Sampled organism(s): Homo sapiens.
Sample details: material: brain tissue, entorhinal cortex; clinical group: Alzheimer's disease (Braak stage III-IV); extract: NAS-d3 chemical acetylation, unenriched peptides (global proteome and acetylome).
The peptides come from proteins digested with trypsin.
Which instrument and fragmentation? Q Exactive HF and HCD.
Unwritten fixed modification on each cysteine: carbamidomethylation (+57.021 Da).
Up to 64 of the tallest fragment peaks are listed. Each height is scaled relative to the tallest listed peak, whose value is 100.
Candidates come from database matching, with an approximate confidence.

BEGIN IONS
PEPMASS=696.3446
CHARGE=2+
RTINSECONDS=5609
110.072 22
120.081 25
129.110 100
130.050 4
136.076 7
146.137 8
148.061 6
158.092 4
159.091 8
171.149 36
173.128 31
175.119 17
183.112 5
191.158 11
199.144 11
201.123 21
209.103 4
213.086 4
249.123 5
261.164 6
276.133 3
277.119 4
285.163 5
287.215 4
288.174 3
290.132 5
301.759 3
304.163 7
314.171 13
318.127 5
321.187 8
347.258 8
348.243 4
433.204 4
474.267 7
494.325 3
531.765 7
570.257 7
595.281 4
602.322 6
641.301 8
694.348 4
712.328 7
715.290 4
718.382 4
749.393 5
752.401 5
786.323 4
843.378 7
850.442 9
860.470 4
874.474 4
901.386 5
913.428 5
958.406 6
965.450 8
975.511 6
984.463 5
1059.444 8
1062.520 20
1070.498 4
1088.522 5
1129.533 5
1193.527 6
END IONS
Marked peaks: 175.12 (y(1)) | 304.16 (y(2)) | 474.27 (y(4)) | 602.32 (y(5)) | 749.39 (y(6)) | 850.44 (y(7)) | 1062.52 (y(9)) | 531.77 (y(9)^2) | 201.12 (b(2)) | 1088.52 (b(10)) | 158.09 (y(1)-NH3) | 183.11 (b(2)-H2O) | 901.39 (b(8)-NH3) | 958.41 (b(9)-NH3) | 173.13 (a(2)) | 120.08 (imm F)
Best match: SLEPDTFQGLER - very strong, 99%
Modified residues: none
Monoisotopic mass: 1390.6729 Da
Explained intensity: 30%
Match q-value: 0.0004
Protein match: Reticulon-4 receptor-like 2 (RTN4RL2, Q86UN3)
Residues: 121-132
Species: Homo sapiens
Measured neutral mass: 1390.675 Da